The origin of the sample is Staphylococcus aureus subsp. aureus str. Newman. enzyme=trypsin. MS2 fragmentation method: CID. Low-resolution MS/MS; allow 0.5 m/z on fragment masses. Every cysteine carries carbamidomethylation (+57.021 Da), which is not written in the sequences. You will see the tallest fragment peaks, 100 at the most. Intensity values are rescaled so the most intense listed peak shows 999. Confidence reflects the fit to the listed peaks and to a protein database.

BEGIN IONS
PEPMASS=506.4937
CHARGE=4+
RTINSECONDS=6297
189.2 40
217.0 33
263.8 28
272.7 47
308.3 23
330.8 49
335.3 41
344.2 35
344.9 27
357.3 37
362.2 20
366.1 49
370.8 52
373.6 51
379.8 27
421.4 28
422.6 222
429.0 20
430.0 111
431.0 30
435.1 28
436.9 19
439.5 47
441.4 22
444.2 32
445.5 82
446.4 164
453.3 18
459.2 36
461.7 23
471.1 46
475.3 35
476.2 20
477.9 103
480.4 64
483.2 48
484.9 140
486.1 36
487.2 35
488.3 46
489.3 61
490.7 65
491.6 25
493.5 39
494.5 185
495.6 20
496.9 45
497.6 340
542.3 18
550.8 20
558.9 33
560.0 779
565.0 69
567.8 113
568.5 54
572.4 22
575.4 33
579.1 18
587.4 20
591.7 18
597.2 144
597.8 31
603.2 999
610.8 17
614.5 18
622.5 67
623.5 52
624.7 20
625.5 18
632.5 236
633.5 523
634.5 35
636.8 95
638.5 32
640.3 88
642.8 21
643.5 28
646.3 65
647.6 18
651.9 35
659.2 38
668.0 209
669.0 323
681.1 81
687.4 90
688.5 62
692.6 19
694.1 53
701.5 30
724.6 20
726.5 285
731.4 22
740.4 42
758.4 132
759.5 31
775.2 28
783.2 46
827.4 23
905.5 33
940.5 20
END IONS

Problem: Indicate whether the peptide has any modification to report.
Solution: No.

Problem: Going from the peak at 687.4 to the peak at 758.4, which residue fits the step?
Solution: A difference of 71.0 is observed; it matches alanine (A), residue mass 71.0.

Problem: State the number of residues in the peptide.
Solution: 16 amino acid residues.

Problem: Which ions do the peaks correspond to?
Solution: y3 +YHR at 475.3; y4 +F at 622.5; y6^2 +HV at 430.0; y7^2 +E at 494.5; y8^2 +M at 560.0; y9^2 +F at 633.5; y9^3 at 422.6; y10^2 +A at 669.0; y10^3 at 446.4; y11^2 +D at 726.5; y11^3 at 484.9; y14^3 +NKI at 603.2; y15^3 +T at 636.8; b4 at 459.2; b5 +I at 572.4; b6 +D at 687.4; b7 +A at 758.4; b8 +F at 905.5; a2 at 189.2; b7+i at 759.5

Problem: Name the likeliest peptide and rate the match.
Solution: {"DTNKIDAFMEHVFYHR": 0.99}

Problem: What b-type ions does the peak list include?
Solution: b4, b5, b6, b7 and b8.

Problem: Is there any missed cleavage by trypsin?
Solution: Total missed: 1 (after K4).

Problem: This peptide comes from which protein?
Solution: Glucose-6-phosphate 1-dehydrogenase (zwf, A0A0H3KGM7), residues 72 to 87.